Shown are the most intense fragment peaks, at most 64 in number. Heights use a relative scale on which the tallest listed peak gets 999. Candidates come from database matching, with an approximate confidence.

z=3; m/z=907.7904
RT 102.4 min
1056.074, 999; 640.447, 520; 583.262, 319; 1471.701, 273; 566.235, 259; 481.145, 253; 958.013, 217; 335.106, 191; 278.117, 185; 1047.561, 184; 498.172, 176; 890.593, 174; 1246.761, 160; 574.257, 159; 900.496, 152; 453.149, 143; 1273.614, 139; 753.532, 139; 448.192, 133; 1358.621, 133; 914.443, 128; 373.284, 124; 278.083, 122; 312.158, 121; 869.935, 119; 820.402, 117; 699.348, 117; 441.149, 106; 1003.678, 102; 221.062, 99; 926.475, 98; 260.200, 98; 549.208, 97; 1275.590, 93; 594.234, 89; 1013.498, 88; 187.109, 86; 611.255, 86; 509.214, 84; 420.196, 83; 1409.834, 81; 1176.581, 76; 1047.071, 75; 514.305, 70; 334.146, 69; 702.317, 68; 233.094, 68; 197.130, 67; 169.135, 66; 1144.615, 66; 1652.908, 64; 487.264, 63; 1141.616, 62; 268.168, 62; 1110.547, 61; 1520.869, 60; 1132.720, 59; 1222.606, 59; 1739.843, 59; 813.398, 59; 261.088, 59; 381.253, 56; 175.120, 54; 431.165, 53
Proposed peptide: YNM(diox)GLPVDFDQYNELHLPAVILK
Estimated confidence: 90%
Molecular formula: C125H189N29O37S
Explained intensity: 68%
Observed mass: 2720.349 Da
Residues whose order the peaks leave open: Y1-N2, P6-V7, D10-Q11, P18-V20, L22-K23
Peak annotations: 169.14 PV-CO internal, 197.13 PV internal, 221.06 M(diox)G internal, 260.20 y(2), 261.09 b(2)-NH3, 268.17 GLP internal, 278.08 NM(diox) internal, 278.12 b(2), 312.16 PVD internal, 334.15 M(diox)GL internal, 335.11 NM(diox)G internal, 373.28 y(3), 381.25 LPAV internal, 441.15 b(3), 448.19 NM(diox)GL internal, 481.15 b(4)-NH3, 498.17 b(4), 574.26 PVDFD internal, 583.26 a(5), 594.23 b(5)-NH3, 611.26 b(5), 640.45 y(6), 702.32 PVDFDQ internal, 753.53 y(7), 890.59 y(8), 900.50 y(15)++, 958.01 y(16)++, 1003.68 y(9), 1047.07 y(18)-H2O++, 1047.56 y(18)-NH3++, 1056.07 y(18)++, 1132.72 y(10), 1222.61 b(21)-H2O++, 1246.76 y(11), 1409.83 y(12), 1520.87 y(13)-NH3, 1652.91 y(14)

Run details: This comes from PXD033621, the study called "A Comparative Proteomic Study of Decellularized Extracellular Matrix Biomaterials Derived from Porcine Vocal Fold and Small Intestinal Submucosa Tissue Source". Sampled organism(s): Sus scrofa. Sample conditions: material: small intestinal submucosa; treatment: decellularized (commercial). Proteolytic enzyme: trypsin. The peptides were measured on Orbitrap Fusion.